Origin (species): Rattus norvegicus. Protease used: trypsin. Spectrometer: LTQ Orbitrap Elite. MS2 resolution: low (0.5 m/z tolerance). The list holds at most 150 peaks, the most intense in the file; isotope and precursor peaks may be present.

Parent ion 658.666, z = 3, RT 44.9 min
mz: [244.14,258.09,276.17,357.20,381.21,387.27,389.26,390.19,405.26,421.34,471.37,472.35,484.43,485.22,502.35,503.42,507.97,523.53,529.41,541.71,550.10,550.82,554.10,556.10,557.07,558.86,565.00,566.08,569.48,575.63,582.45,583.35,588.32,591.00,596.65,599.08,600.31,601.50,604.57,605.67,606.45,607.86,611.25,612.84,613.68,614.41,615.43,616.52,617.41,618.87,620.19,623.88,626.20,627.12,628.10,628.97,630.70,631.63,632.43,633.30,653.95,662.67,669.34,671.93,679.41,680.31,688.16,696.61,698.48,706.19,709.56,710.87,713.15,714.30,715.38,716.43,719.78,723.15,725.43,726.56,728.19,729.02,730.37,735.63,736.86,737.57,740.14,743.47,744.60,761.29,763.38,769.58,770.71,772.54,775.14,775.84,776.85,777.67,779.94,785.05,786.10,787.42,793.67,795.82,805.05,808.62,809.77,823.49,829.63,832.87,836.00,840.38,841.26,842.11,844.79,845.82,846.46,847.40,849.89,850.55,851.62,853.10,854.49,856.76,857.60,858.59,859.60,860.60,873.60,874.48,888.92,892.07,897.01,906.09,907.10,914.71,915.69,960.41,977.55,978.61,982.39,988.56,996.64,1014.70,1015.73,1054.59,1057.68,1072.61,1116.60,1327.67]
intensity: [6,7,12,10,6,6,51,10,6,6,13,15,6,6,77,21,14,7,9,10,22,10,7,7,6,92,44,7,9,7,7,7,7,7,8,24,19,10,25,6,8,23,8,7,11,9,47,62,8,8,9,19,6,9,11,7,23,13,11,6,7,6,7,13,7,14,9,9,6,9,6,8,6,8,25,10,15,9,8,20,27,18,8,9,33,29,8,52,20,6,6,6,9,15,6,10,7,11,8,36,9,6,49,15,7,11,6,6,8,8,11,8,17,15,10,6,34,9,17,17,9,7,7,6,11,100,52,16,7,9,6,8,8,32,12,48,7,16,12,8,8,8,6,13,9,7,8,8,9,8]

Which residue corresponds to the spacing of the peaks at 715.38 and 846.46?
Between the peaks lies a gap of 131.08, matching methionine (M), for which the residue mass is 131.04.

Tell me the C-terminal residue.
K = lysine.

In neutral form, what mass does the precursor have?
From (m/z − 1.00728) × 3 we get 1972.976 Da.

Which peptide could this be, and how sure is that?
KVENEDMNK(+27.99)DQILLEK
Certainty: 90%
Lower-ranked matches: nothing close

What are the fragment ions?
276.17 → y_2
357.20 → b_3
389.26 → y_3
390.19 → y_3 13C
471.37 → b_4
484.43 → y_4-H2O
502.35 → y_4
503.42 → y_4 13C
507.97 → y_8^2
558.86 → b_9^2
565.00 → y_9^2
615.43 → y_5
616.52 → b_10^2
630.70 → y_10^2
680.31 → b_11^2
688.16 → y_11^2
715.38 → b_6
716.43 → b_6 13C
736.86 → b_12^2
743.47 → y_6
744.60 → y_6 13C
793.67 → b_13^2
846.46 → b_7
847.40 → b_7 13C
849.89 → b_14^2
858.59 → y_7
859.60 → y_7 13C
914.71 → b_15^2
960.41 → b_8
996.64 → y_8-H2O
1014.70 → y_8
1015.73 → y_8 13C
1116.60 → b_9

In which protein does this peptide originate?
Septin-2 (Septin2, Q91Y81), residues 310 to 325 (other genes whose proteins hold it: 1).

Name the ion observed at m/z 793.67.
That's b_13^2 at m/z 793.67, in other words the first 13 residues (KVENEDMNKDQIL), charge 2+.

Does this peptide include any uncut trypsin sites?
The peptide has 1, after K1.